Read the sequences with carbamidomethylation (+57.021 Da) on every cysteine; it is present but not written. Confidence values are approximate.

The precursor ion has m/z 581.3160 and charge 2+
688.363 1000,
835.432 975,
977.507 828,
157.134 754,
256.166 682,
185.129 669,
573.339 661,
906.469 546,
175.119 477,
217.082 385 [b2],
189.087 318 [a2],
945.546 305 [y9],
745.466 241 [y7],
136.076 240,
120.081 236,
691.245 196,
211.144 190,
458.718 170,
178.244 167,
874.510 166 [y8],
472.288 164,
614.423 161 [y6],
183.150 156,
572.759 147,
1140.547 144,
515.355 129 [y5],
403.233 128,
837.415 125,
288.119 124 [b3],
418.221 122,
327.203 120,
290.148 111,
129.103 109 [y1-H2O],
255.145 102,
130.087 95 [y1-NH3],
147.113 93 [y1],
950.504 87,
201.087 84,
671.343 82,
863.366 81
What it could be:
- SEAEMVAALIK (99%)
Modifications: none | Formula: C50H88N12O17S | Mass error: +5.5 ppm | Share of listed intensity explained: 18% | Measured neutral mass: 1160.617 Da

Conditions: Sample origin: Moorella thermoacetica ATCC 39073. Experimental condition: strain: ATCC 39073. enzyme=trypsin. Which instrument and fragmentation? Orbitrap Fusion Lumos and HCD.